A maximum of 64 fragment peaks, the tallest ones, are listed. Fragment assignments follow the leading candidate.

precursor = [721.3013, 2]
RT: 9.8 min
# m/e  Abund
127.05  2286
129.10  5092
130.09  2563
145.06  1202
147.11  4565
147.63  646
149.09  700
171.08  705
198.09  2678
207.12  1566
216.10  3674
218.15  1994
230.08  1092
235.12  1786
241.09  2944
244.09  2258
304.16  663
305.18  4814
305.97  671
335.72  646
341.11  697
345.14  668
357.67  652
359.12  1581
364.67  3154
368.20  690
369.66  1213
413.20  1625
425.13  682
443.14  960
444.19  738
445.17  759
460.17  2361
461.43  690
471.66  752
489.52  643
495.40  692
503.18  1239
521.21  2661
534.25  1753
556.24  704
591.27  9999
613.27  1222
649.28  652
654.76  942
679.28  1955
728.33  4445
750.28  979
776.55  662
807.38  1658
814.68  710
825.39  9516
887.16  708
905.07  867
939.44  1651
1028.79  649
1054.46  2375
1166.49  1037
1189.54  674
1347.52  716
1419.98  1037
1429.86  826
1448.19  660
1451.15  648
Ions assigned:
591.27 y6
825.39 y8
129.10 y1-H2O
305.18 y3
147.11 y1
728.33 y7
216.10 int NE-CO
364.67 y7²⁺
241.09 b2-H2O
521.21 int PHGND
130.09 y1-NH3
1054.46 y10
244.09 int NE
218.15 y2
235.12 int PH
534.25 y5
807.38 y8-H2O
939.44 y9
413.20 y8²⁺
359.12 int NED
207.12 int PH-CO
503.18 b4
145.06 b1
230.08 int DN
341.11 int NED-H2O
649.28 y12²⁺
Suggested sequence: [+43.0058]-TNEDNPHGNDSAK
Estimated confidence: 99%
PTMs: carbamylation on the N-terminus; Formula: C55H84N20O26; Monoisotopic mass: 1440.5866 Da; Error: +1.0 ppm; Share of listed intensity explained: 68%; Backbone bonds with an ion: 10 of 12; Species: Homo sapiens; Order not fixed by the main ion series: N2-E3, N9-D10

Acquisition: Source species: Homo sapiens. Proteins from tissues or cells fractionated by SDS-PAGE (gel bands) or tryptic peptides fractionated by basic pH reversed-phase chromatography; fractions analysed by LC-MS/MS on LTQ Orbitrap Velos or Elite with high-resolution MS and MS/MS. Conditions of this sample: clinical group: histologically normal; time: adult; material: monocytes; extract: basic reversed-phase peptide fractionation; method: basic reversed-phase fractionation, LTQ Orbitrap Elite; fraction: 23. MS/MS fragmentation: HCD.